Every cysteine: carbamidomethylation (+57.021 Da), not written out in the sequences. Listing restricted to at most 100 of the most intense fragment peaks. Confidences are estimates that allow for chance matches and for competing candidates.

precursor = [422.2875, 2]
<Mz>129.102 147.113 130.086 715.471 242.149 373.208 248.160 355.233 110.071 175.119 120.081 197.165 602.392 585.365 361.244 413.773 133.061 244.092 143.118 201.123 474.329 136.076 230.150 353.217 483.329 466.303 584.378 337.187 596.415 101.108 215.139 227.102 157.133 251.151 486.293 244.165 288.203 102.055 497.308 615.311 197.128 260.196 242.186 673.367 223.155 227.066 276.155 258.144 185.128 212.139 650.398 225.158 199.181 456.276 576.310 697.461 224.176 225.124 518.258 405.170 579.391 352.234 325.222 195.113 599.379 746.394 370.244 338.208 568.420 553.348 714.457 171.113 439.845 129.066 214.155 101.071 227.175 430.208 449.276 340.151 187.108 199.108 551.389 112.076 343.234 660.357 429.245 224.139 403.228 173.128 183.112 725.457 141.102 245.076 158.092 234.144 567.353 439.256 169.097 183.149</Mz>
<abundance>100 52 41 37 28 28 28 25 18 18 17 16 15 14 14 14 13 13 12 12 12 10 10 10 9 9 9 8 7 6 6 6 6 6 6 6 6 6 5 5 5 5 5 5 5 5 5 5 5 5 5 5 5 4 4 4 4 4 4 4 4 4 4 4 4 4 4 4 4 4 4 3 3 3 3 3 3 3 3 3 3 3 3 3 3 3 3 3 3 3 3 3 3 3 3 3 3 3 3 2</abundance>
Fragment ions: 147.113 is y1 +K, 248.160 is y2 +T, 361.244 is y3 +L, 474.329 is y4 +L, 602.392 is y5 +Q, 715.471 is y6 +L, 242.186 is b2 +KL, 370.244 is b3 +Q, 483.329 is b4 +L, 596.415 is b5 +L, 697.461 is b6 +T, 129.102 is y1-H2O, 130.086 is y1-NH3, 230.150 is y2-H2O, 343.234 is y3-H2O, 584.378 is y5-H2O, 585.365 is y5-NH3, 224.176 is b2-H2O, 225.158 is b2-NH3, 352.234 is b3-H2O, 353.217 is b3-NH3, 466.303 is b4-NH3, 579.391 is b5-NH3, 101.108 is a1, 568.420 is a5, 413.773 is prec-NH3++, 355.233 is internal-LQL, 101.071 is imm. Q
Assignment: KLQLLTK
Probability: 0.99
Mods: none; Chemical formula: C39H74N10O10; Calculated mass: 842.5589 Da; Bond coverage: 6 of 6; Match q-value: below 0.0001; Protein match: Axin interactor, dorsalization-associated protein (AIDA, Q96BJ3); Protein positions: 286-292; Protein's organism: Homo sapiens

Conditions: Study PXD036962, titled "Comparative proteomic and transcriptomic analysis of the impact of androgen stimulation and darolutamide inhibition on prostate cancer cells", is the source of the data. Species of origin: Homo sapiens. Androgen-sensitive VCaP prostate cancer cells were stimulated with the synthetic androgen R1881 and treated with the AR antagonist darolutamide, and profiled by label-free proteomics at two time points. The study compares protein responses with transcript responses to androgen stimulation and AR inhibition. Recorded for this sample: strain: VCaP; material: prostate cancer cell line. Proteolysis was carried out with trypsin. The spectra come from Q Exactive Plus, and fragmentation was by HCD.